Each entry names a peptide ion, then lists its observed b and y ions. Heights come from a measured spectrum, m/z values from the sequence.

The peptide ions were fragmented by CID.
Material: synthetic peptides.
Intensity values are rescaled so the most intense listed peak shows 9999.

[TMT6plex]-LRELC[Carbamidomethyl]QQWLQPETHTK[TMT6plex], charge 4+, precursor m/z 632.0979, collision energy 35
	(792.930 9999) "b10^2"
	(905.977 3798) "b12^2"
	(672.358 3501) "b8^2"
	(477.323 3300) "y2"
	(579.319 2099) "b7^2"
	(728.900 1999) "b9^2"
	(614.382 1800) "y3"
	(376.276 1400) "y1"
	(956.501 1400) "b13^2"
	(471.266 1300) "y6^2"
	(717.372 1200) "b15^3"
	(358.219 1100) "y4^2"
	(715.430 1100) "y4"
	(941.525 1100) "y6"
	(683.689 800) "b14^3"
	(307.695 600) "y3^2"
	(515.289 500) "b6^2"
	(239.165 400) "y2^2"
	(591.838 400) "y8^2"
	(451.260 200) "b5^2"
	(684.877 200) "y9^2"
	(841.456 200) "b11^2"
	(1157.630 200) "b7"
	(1456.793 200) "b9"
	(499.355 100) "b2"
	(542.293 100) "y11^3"
	(595.637 100) "y12^3"
	(728.379 100) "y15^3"
	(748.907 100) "y10^2"
	(844.473 100) "y5"
	(949.493 100) "y13^2"
	(1029.571 100) "b6"
	(1584.852 100) "b10"

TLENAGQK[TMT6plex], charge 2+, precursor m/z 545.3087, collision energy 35
	(561.356 9999) "y3"
	(376.276 7001) "y1"
	(529.262 4499) "b5"
	(438.243 3899) "y6^2"
	(746.436 3601) "y5"
	(504.334 2800) "y2"
	(632.393 2300) "y4"
	(875.478 1600) "y6"
	(714.342 1400) "b7"
	(458.225 1100) "b4"
	(494.785 1100) "y7^2"
	(344.182 1000) "b3"
	(215.139 900) "b2"
	(586.283 600) "b6"
	(373.722 500) "y5^2"
	(316.700 300) "y4^2"

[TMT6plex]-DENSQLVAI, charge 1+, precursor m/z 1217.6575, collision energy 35
	(1015.526 9999) "b7"
	(1086.563 6098) "b8"
	(916.457 5698) "b6"
	(803.373 2700) "b5"
	(675.315 500) "b4"
	(588.283 400) "b3"
	(474.240 300) "b2"

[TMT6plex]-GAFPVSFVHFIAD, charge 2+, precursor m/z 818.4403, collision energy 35
	(659.861 9999) "b10^2"
	(586.327 6699) "b9^2"
	(716.403 6000) "b11^2"
	(751.922 3899) "b12^2"
	(1034.587 2500) "b8"
	(935.519 1100) "b7"
	(701.418 900) "b5"
	(602.350 700) "b4"
	(505.297 300) "b3"
	(788.450 300) "b6"
	(517.769 200) "y9^2"
	(1131.583 200) "y10"
	(1171.646 200) "b9"

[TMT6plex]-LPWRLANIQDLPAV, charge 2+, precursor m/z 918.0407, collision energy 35
	(718.914 9999) "b10^2"
	(775.456 5297) "b11^2"
	(859.501 2700) "b13^2"
	(823.983 1000) "b12^2"
	(1549.905 1000) "b11"
	(1492.827 800) "y13"
	(343.254 600) "b1"
	(1436.821 500) "b10"
	(661.401 400) "b9^2"
	(286.176 300) "y3"
	(1193.736 300) "b8"
	(869.473 200) "y8"
	(895.572 200) "b5"
	(966.609 200) "b6"
	(1080.652 200) "b7"
	(1321.794 200) "b9"
	(399.260 100) "y4"
	(540.829 100) "b7^2"
	(597.371 100) "b8^2"
	(746.917 100) "y13^2"
	(782.487 100) "b4"
	(1209.695 100) "y11"

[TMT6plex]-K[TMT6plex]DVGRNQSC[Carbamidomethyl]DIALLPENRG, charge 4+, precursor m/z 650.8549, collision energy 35
	(572.279 9999) "y5"
	(540.284 8900) "b10^3"
	(901.983 6401) "b12^2"
	(629.316 5800) "y11^2"
	(958.525 5000) "b13^2"
	(601.658 4299) "b12^3"
	(639.352 4299) "b13^3"
	(677.047 2800) "b14^3"
	(577.979 2400) "b11^3"
	(685.363 1999) "y6"
	(866.464 1700) "b11^2"
	(798.447 1600) "y7"
	(351.731 1500) "b2^2"
	(809.922 1500) "b10^2"
	(1014.646 1400) "b5"
	(346.183 1300) "y3"
	(869.484 1100) "y8"
	(949.979 1100) "y17^2"
	(600.632 900) "y16^3"
	(982.568 900) "y9"
	(628.877 800) "b7^2"
	(633.655 800) "y17^3"
	(801.523 800) "b3"
	(286.643 700) "y5^2"
	(507.827 600) "b5^2"
	(564.848 600) "b6^2"
	(752.409 600) "b9^2"
	(475.226 500) "y4"
	(581.625 500) "y15^3"
	(587.428 500) "b1"
	(702.455 500) "b2"
	(549.301 400) "y10^2"
	(790.426 400) "b17^3"
	(343.185 300) "y6^2"
	(501.942 300) "b9^3"
	(672.393 300) "b8^2"
	(793.883 300) "y14^2"
	(858.545 300) "b4"
	(294.218 200) "b1^2"
	(401.265 200) "b3^2"
	(491.788 200) "y9^2"
	(671.997 200) "y18^3"
	(709.398 200) "b15^3"
	(736.862 200) "y13^2"
	(842.460 200) "b18^3"
	(900.445 200) "y16^2"
	(429.776 100) "b4^2"
	(435.246 100) "y8^2"
	(448.598 100) "b8^3"
	(1007.492 100) "y18^2"

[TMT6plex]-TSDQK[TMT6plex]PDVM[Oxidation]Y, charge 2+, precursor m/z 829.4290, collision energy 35
	(615.840 9999) "b7^2"
	(533.277 3100) "b3"
	(665.374 1800) "b8^2"
	(738.892 1500) "b9^2"
	(1125.581 1100) "y7"
	(1018.593 1000) "b5"
	(509.800 600) "b5^2"
	(640.265 600) "y5"
	(331.218 200) "b1"
	(661.335 200) "b4"
	(997.523 200) "y6"
	(1230.673 200) "b7"
	(418.250 100) "b2"
	(428.185 100) "y3"
	(1327.640 100) "y9"
	(1329.741 100) "b8"

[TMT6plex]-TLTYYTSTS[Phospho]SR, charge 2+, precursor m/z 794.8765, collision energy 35
	(262.151 9999) "y2"
	(708.413 7299) "b4"
	(972.524 5600) "b6"
	(871.476 5200) "b5"
	(444.302 4599) "b2"
	(718.277 4099) "y6"
	(617.229 3999) "y5"
	(881.340 3401) "y7"
	(1044.403 3401) "y8"
	(1160.604 3401) "b8"
	(331.218 3000) "b1"
	(629.771 2900) "y10^2"
	(1059.556 2800) "b7"
	(545.350 2400) "b3"
	(1258.535 1899) "y10"
	(1145.451 1300) "y9"
	(530.197 1200) "y4"
	(573.229 1100) "y9^2"
	(1414.634 1100) "b10"
	(1327.602 900) "b9"
	(359.642 800) "y6^2"
	(429.149 600) "y3"
	(441.174 400) "y7^2"
	(522.705 200) "y8^2"

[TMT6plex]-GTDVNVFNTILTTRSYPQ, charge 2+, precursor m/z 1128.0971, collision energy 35
	(1006.536 9999) "b16^2"
	(503.266 9101) "b3"
	(1752.928 6000) "y15"
	(1440.748 5497) "y12"
	(716.378 5097) "b5"
	(965.505 4699) "y8"
	(815.446 3999) "b6"
	(881.488 3000) "b14^2"
	(852.421 2900) "y7"
	(1293.680 2800) "y11"
	(962.514 2600) "b7"
	(1653.859 2600) "y14"
	(1055.062 2300) "b17^2"
	(1078.589 2300) "y9"
	(1290.689 2300) "b10"
	(1076.557 2199) "b8"
	(1403.773 1899) "b11"
	(925.004 1800) "b15^2"
	(1179.637 1800) "y10"
	(602.335 1700) "b4"
	(1539.817 1600) "y13"
	(1177.605 1500) "b9"
	(751.373 1000) "y6"
	(934.481 1000) "y16^2"
	(985.005 700) "y17^2"
	(1867.955 600) "y16"
	(388.239 500) "b2"
	(650.326 500) "y5"
	(1504.821 500) "b12"
	(1969.003 300) "y17"
	(770.412 200) "y13^2"
	(1605.869 200) "b13"
	(1849.002 200) "b15"
	(1761.970 100) "b14"

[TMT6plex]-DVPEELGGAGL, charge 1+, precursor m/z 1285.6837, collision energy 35
	(1097.568 9999) "b9"
	(799.404 9301) "b5"
	(912.488 6699) "b6"
	(1026.531 6601) "b8"
	(1154.589 4599) "b10"
	(842.425 4499) "y9"
	(444.266 4399) "b2"
	(969.509 4199) "b7"
	(670.361 3501) "b4"
	(941.494 1500) "y10"
	(541.318 500) "b3"
	(487.287 100) "y6"

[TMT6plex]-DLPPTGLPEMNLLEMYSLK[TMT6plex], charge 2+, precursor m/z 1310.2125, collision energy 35
	(1081.576 9999) "y17^2"
	(1696.885 6000) "y12"
	(923.540 2900) "b7"
	(458.281 1400) "b2"
	(810.456 1400) "b6"
	(870.496 1300) "y5"
	(999.538 1100) "y6"
	(1112.622 900) "y7"
	(739.455 800) "y4"
	(1339.749 800) "y9"
	(1470.790 800) "y10"
	(576.392 700) "y3"
	(1866.991 700) "y14"
	(1225.706 600) "y8"
	(1749.929 600) "b14"
	(1149.635 500) "b9"
	(1280.676 500) "b10"
	(1809.969 500) "y13"
	(555.334 400) "b3"
	(753.434 400) "b5"
	(1138.118 400) "y18^2"
	(1507.803 400) "b12"
	(1620.887 400) "b13"
	(376.276 300) "y1"
	(489.360 300) "y2"
	(905.488 300) "y13^2"
	(1394.719 300) "b11"
	(1880.970 300) "b15"
	(1033.049 200) "y16^2"
	(1599.832 200) "y11"
	(1968.038 200) "y15"

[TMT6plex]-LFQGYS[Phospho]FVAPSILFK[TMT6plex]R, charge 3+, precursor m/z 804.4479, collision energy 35
	(580.871 9999) "y8^2"
	(545.353 7499) "y7^2"
	(703.940 6699) "y10^2"
	(1089.698 5097) "y7"
	(618.381 2800) "b3"
	(343.254 2199) "b1"
	(490.323 1999) "b2"
	(1322.638 1800) "b9"
	(1251.601 1700) "b8"
	(1035.045 1600) "y15^2"
	(1119.112 1600) "b15^2"
	(1160.735 1600) "y8"
	(630.406 1500) "y9^2"
	(897.481 1400) "y13^2"
	(675.403 1300) "b4"
	(838.466 1100) "b5"
	(792.529 800) "y4"
	(679.445 700) "y3"
	(992.645 600) "y6"
	(787.439 500) "y11^2"
	(396.768 400) "y4^2"
	(905.613 400) "y5"
	(1152.533 300) "b7"
	(266.692 200) "y2^2"
	(453.310 200) "y5^2"
	(496.826 200) "y6^2"
	(532.377 200) "y2"
	(1005.464 200) "b6"
	(1259.804 200) "y9"
	(340.226 100) "y3^2"
	(868.971 100) "y12^2"